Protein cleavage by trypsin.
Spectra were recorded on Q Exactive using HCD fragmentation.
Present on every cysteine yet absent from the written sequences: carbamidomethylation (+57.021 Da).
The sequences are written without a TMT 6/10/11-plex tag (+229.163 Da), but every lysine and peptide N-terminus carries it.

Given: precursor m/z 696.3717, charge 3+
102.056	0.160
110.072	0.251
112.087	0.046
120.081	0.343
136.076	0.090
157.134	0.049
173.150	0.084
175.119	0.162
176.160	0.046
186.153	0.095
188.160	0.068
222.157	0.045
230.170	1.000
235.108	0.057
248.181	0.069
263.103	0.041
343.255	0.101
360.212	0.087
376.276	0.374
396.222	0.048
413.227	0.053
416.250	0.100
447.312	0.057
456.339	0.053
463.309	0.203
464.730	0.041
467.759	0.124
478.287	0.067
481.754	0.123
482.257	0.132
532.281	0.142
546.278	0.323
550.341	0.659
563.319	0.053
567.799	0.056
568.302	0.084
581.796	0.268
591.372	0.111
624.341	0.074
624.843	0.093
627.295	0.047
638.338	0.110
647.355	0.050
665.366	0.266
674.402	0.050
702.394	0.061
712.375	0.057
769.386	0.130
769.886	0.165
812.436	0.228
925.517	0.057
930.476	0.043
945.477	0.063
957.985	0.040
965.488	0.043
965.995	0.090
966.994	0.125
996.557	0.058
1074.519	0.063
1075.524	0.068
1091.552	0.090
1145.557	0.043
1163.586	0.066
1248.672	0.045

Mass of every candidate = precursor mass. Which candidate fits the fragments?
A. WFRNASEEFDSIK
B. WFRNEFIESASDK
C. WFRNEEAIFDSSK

Answer: C

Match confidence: 99%
Assigned peaks:
102.056,imm(E)
112.087,imm(R-NH3)
120.081,imm(F)
230.170,tag ion
235.108,internal-FD-CO
263.103,internal-FD
360.212,b3(2+)
376.276,y1
416.250,b1
463.309,y2
481.754,b5(2+)
482.257,b5(2+) 13C
546.278,b6(2+)
550.341,y3
563.319,b2
581.796,b7(2+)
638.338,b8(2+)
647.355,y4-H2O
665.366,y4
702.394,b3-NH3
769.386,b10(2+)
769.886,b10(2+) 13C
812.436,y5
925.517,y6
945.477,b5-NH3
996.557,y7
1074.519,b6-NH3
1075.524,b6-NH3 13C
1091.552,b6
1145.557,b7-NH3